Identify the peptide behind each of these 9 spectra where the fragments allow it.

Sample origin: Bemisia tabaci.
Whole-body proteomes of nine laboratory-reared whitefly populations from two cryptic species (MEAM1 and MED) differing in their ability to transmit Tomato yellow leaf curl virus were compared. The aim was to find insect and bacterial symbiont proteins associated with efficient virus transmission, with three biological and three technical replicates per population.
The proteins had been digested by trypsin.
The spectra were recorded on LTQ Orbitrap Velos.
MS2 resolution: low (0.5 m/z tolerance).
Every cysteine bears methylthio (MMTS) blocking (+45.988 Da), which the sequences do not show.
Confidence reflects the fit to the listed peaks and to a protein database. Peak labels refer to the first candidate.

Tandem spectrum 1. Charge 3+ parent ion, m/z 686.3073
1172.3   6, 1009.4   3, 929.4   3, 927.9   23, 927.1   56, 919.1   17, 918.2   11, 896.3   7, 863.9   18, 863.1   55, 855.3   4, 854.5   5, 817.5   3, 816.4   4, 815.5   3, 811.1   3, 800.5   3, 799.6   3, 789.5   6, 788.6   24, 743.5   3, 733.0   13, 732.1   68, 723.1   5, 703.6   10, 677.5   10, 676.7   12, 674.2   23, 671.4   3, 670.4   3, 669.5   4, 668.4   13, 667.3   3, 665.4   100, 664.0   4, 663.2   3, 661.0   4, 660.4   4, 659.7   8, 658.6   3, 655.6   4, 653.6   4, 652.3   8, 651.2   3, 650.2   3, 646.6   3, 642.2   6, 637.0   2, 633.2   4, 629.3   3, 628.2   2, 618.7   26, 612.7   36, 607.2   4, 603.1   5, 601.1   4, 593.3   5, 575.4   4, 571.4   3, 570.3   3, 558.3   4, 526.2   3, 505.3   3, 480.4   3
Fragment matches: 505.3 (y5), 668.4 (y6 +Y), 660.4 (y12++), 732.1 (y14++ +GS), 863.1 (y16++ +CL), 927.1 (y17++ +Q), 618.7 (y17+++), 593.3 (b5), 650.2 (b6 +G), 669.5 (y6 iso1)
Hits:
* TTQCLGSN[Deamidated]GGHVWYMGVAK isolated at M+1 (65%)
* TTQCLGSNGGHVWYMGVAK isolated at M+2 (25%)
Deamidation and a 13C precursor both add about 1 Da.

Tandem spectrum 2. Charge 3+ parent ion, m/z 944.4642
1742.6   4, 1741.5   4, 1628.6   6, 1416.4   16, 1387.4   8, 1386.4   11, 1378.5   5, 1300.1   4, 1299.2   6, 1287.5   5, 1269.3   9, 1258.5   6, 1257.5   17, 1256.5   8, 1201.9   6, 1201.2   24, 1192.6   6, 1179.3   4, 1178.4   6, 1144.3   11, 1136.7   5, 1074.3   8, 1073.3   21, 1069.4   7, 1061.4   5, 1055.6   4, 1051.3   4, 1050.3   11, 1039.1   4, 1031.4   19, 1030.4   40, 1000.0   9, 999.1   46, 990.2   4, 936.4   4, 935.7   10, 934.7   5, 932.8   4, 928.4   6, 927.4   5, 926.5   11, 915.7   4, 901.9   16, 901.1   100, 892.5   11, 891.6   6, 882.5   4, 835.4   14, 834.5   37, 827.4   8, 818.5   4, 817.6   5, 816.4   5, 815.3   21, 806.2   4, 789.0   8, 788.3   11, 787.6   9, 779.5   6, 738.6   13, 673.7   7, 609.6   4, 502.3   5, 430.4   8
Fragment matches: 936.4 (y8), 1050.3 (y9 +N), 1178.4 (y10 +Q), 1378.5 (y12 +SL), 788.3 (y14++ +PV), 901.1 (y16++ +PE), 999.1 (y18++ +PV), 1055.6 (y19++ +I), 834.5 (b7), 1030.4 (b9 +PV), 1256.5 (b11 +PE), 1136.7 (b20++), 1201.2 (b21++ +E), 1299.2 (b23++ +PV), 835.4 (b7 iso1), 1031.4 (b9 iso1), 1051.3 (y9 iso1), 1179.3 (y10 iso1)
Hits:
* VHQELNIPVPEPVSLQNCNNEPVSK isolated at M+1 (30%)
* VHQELN[Deamidated]IPVPEPVSLQNCNNEPVSK (30%)
* VHQ[Deamidated]ELNIPVPEPVSLQNCNNEPVSK (20%)

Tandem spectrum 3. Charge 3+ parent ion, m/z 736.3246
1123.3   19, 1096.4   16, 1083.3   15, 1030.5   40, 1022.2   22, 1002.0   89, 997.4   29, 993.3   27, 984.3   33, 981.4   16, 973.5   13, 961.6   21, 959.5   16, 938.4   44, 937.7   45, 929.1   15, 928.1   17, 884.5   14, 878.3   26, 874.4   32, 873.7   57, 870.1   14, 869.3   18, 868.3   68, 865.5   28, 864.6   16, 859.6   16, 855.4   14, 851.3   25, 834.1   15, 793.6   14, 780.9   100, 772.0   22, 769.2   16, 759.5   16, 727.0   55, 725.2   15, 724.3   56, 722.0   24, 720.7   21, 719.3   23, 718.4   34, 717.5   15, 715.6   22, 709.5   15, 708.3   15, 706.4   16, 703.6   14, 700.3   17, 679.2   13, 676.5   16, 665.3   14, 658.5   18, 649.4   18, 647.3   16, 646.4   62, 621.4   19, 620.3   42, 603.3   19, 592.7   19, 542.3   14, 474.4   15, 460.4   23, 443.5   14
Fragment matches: 460.4 (y4), 646.4 (y5 +W), 759.5 (y6 +L), 873.7 (y7 +N), 676.5 (y11++), 649.4 (b6), 706.4 (b7 +G), 855.4 (b8 +C), 984.3 (b9 +E), 542.3 (b10++ +V), 724.3 (b13++ +TCN), 780.9 (b14++ +L), 937.7 (b16++ +WQ), 1002.0 (b17++ +Q), 1030.5 (b18++ +G), 647.3 (y5 iso1)
Hits:
* HEPTALGCEVTCNLWQQGK isolated at M+1 (99%)

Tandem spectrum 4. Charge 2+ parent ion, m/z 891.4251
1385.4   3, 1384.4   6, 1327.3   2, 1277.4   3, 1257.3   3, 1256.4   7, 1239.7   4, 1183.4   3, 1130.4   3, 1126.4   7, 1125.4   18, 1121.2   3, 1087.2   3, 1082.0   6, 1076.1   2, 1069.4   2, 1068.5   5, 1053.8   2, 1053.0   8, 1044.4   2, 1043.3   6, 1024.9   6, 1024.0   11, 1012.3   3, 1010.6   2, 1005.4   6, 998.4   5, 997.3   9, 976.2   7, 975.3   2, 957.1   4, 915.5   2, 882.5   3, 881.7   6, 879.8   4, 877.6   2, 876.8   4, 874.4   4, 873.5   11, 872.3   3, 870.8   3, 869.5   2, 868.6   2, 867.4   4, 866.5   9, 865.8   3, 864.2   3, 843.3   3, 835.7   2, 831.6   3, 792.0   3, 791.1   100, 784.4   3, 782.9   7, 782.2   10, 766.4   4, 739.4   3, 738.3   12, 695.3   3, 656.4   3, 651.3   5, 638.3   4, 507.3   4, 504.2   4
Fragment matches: 504.2 (y4), 651.3 (y5 +F), 738.3 (y6 +S), 866.5 (y7 +Q), 997.3 (y8 +M), 1068.5 (y9 +A), 1125.4 (y10 +G), 1256.4 (y11 +M), 791.1 (y15++), 656.4 (b7), 784.4 (b9 +GA), 915.5 (b10 +M), 1043.3 (b11 +Q), 1130.4 (b12 +S), 1277.4 (b13 +F), 507.3 (b6-H2O), 638.3 (b7-H2O), 695.3 (b8-H2O), 766.4 (b9-H2O), 739.4 (y6 iso1), 867.4 (y7 iso1), 998.4 (y8 iso1), 1044.4 (b11 iso1), 1069.4 (y9 iso1), 1126.4 (y10 iso1), 1257.3 (y11 iso1)
Hits:
* SLPVGAMGAMQSFNSQR isolated at M+1 (99%)

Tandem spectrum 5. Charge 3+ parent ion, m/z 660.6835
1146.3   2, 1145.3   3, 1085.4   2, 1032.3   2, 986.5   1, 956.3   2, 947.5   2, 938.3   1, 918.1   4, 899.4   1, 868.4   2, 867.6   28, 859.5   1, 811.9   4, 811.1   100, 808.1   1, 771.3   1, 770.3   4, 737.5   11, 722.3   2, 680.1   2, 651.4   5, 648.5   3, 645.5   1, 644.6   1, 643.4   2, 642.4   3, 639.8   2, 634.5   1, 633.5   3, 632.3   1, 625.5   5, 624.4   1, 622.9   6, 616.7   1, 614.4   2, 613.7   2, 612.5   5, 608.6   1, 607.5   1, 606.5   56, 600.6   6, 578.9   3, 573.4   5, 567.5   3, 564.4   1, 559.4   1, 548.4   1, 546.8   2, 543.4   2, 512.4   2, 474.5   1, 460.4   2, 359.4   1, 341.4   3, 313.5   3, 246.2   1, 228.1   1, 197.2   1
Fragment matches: 573.4 (y10++), 622.9 (y11++ +V), 680.1 (y12++ +N), 737.5 (y13++ +D), 811.1 (y14++ +F), 867.6 (y15++ +I), 578.9 (y15+++), 918.1 (y16++ +T), 612.5 (y16+++), 947.5 (b9), 606.5 (y16-H2O+++)
Hits:
* SGTIFDNVLITDDIEKAK isolated at M+1 (99%)

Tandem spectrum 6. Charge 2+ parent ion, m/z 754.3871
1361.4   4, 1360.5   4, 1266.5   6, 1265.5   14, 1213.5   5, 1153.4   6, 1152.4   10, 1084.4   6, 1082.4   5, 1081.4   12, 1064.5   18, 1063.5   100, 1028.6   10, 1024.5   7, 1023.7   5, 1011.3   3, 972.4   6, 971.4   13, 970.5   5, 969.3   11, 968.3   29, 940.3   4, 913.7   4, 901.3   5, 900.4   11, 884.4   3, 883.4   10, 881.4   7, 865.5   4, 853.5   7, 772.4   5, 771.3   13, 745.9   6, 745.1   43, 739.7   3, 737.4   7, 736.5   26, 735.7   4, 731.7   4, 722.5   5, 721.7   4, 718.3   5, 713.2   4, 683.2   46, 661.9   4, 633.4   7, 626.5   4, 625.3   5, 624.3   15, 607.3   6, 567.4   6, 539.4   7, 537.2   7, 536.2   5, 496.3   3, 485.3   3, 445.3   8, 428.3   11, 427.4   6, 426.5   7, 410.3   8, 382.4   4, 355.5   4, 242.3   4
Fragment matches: 537.2 (y4), 881.4 (y7 +QSE), 968.3 (y8 +S), 1081.4 (y9 +L), 1152.4 (y10 +A), 1265.5 (y11 +L), 633.4 (y11++), 539.4 (b5), 1084.4 (b10), 1213.5 (b11 +E), 1360.5 (b12 +F), 1063.5 (y9-H2O), 624.3 (y11-H2O++), 736.5 (b7-H2O), 745.1 (precursor-H2O++), 969.3 (y8 iso1), 1064.5 (y9-H2O iso1), 1082.4 (y9 iso1), 1153.4 (y10 iso1), 1266.5 (y11 iso1), 1361.4 (b12 iso1)
Hits:
* LQLALSQSENEFK isolated at M+1 (90%)

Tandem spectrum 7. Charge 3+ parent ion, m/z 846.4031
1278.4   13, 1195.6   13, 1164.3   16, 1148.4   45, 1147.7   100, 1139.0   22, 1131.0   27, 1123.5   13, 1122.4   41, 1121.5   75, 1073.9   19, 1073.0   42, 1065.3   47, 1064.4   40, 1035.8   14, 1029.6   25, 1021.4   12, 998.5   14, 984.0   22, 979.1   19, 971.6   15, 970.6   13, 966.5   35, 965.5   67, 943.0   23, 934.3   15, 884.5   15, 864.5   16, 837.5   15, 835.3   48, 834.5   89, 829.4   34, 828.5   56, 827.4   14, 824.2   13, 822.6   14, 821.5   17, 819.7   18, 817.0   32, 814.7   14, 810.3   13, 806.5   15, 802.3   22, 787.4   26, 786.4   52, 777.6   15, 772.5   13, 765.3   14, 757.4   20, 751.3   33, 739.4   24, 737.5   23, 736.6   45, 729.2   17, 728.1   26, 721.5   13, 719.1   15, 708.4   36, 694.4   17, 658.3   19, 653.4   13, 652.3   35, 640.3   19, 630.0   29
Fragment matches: 652.3 (y6), 751.3 (y7 +V), 864.5 (y8 +I), 965.5 (y9 +T), 1064.4 (y10 +V), 1121.5 (y11 +G), 630.0 (y12++ +H), 979.1 (y18++), 1029.6 (y19++ +T), 1073.0 (y20++ +S), 1147.7 (y21++ +C), 1065.3 (b9), 1164.3 (b10 +V), 1278.4 (b11 +N), 708.4 (b12++ +H), 786.4 (b14++ +GV), 943.0 (b17++ +TIV), 971.6 (b18++ +G), 1131.0 (b21++ +YGV), 1195.6 (b22++ +E), 736.6 (y14++ or b13++), 653.4 (y6 iso1), 966.5 (y9 iso1), 1122.4 (y11 iso1)
Hits:
* NQCSTNKQDVNHGVTIVGYGVEK isolated at M+1 (99%)

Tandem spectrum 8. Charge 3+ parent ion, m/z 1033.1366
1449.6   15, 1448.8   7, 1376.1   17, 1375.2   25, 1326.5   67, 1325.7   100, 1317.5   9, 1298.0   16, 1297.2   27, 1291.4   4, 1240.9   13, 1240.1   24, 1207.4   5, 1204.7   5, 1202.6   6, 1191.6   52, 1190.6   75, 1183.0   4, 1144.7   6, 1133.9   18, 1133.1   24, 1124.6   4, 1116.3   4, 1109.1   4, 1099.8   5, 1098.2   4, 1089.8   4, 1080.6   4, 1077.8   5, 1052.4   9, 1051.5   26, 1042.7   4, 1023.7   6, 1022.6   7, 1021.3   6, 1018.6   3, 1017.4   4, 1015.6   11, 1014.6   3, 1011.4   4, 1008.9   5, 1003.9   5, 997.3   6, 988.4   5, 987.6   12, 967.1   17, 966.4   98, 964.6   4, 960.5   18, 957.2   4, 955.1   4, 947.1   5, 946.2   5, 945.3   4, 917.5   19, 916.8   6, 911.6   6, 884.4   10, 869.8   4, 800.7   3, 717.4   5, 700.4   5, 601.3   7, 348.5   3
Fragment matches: 987.6 (y17++), 1051.5 (y19++ +GA), 1133.1 (y20++ +Y), 1190.6 (y21++ +D), 1240.1 (y22++ +V), 1297.2 (y23++ +N), 1325.7 (y24++ +G), 884.4 (y24+++), 1375.2 (y25++ +V), 917.5 (y25+++), 1448.8 (y26++ +F), 966.4 (y26+++), 717.4 (b7), 700.4 (b7-NH3)
Hits:
* SIFVGNVDYGATAEELEQHFHGCGSINR isolated at M+1 (90%)

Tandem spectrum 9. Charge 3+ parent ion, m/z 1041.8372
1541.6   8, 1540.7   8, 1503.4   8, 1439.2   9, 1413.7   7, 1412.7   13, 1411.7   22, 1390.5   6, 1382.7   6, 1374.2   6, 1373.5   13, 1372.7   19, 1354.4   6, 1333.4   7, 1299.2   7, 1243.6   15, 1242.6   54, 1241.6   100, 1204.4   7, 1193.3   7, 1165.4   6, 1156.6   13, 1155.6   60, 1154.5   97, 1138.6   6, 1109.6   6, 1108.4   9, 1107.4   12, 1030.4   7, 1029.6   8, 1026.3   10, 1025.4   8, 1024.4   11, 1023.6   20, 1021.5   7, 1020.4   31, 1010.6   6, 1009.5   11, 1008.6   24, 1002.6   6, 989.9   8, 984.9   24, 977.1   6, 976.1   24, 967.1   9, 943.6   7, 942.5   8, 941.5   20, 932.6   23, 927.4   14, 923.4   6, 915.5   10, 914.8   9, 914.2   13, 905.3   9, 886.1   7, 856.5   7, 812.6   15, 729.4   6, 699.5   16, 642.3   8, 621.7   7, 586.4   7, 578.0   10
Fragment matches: 1154.5 (y10), 578.0 (y10++), 1241.6 (y11 +S), 1411.7 (y13 +GI), 1540.7 (y14 +E), 1008.6 (y18++), 1372.7 (y26++), 905.3 (b9), 1020.4 (b10 +D), 1107.4 (b11 +S), 1204.4 (b12 +P), 856.5 (b16++), 941.5 (b18++ +GI), 984.9 (b19++ +S), 1382.7 (b26++), 1439.2 (b27++ +I), 642.3 (b6-H2O), 1373.5 (b26-H2O++), 1021.5 (b10 iso1), 1108.4 (b11 iso1), 1155.6 (y10 iso1), 1242.6 (y11 iso1), 1412.7 (y13 iso1), 1541.6 (y14 iso1)
Hits:
* YSKPPSSSADSPCTQEGISPNMLLNLIAR isolated at M+1 (98%)